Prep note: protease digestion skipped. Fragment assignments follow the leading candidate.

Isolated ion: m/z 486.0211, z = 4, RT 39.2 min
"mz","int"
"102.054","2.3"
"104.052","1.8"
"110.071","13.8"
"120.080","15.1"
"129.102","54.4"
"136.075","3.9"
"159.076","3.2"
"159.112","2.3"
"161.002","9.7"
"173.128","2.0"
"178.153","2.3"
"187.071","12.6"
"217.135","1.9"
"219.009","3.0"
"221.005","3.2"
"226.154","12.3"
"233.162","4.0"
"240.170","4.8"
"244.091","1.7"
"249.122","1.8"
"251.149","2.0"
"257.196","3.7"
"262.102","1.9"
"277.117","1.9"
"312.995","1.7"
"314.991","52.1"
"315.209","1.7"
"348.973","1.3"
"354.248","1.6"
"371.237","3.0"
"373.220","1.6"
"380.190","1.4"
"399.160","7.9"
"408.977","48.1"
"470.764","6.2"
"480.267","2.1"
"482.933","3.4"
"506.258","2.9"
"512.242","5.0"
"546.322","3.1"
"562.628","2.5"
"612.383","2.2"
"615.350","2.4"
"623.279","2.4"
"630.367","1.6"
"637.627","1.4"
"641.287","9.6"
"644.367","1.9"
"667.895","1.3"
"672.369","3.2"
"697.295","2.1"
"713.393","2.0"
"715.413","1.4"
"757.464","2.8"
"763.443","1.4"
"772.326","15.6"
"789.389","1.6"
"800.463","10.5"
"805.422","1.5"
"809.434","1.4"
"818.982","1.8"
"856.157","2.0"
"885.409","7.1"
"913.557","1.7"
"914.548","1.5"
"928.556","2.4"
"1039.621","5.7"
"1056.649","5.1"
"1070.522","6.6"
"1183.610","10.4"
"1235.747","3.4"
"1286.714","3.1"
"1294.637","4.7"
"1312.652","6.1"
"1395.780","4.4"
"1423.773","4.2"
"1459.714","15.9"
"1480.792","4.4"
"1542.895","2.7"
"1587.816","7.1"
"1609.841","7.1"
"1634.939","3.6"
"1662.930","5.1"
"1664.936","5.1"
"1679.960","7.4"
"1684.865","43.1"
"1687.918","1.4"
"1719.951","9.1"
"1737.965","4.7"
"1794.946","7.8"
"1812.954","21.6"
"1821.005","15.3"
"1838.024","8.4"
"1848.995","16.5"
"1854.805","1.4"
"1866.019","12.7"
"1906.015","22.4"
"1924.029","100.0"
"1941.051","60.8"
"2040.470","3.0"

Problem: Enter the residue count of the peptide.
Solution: Peptide length = 17 residues.

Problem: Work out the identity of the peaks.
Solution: 262.102: y(3); 399.160: y(4); 512.242: y(5); 641.287: y(6); 772.326: y(7); 885.409: y(8); 1070.522: y(10); 1183.610: y(11); 1312.652: y(12); 1459.714: y(13); 1587.816: y(14); 1684.865: y(15); 1812.954: y(16); 257.196: b(2); 129.102: b(2) 2+; 354.248: b(3); 315.209: b(5) 2+; 928.556: b(8); 1056.649: b(9); 715.413: b(12) 2+; 1542.895: b(13); 1679.960: b(14); 1866.019: b(16); 187.071: y(2)-H2O; 244.091: y(3)-H2O; 623.279: y(6)-H2O; 1294.637: y(12)-H2O; 1794.946: y(16)-H2O; 240.170: b(2)-NH3; 233.162: b(4)-NH3 2+; 612.383: b(5)-NH3; 1039.621: b(9)-NH3; 763.443: b(13)-NH3 2+; 1662.930: b(14)-NH3; 1719.951: b(15)-NH3; 1848.995: b(16)-NH3; 1838.024: a(16); 1941.051: precursor; 226.154: int. KP; 249.122: int. FE-CO; 251.149: int. LH; 277.117: int. FE; 373.220: int. PKF; 380.190: int. ELH; 615.350: int. PKFEL; 672.369: int. PKFELG; 102.054: immonium E; 104.052: immonium M; 110.071: immonium H; 120.080: immonium F

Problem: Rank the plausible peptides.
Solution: KKPKFELGKLMELHGEG (secure)

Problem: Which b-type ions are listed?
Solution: b2, b3, b5, b8, b9, b12, b13, b14 and b16.

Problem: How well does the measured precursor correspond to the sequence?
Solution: The theoretical value, m/z 486.0211, yields a relative error of 0.0 ppm.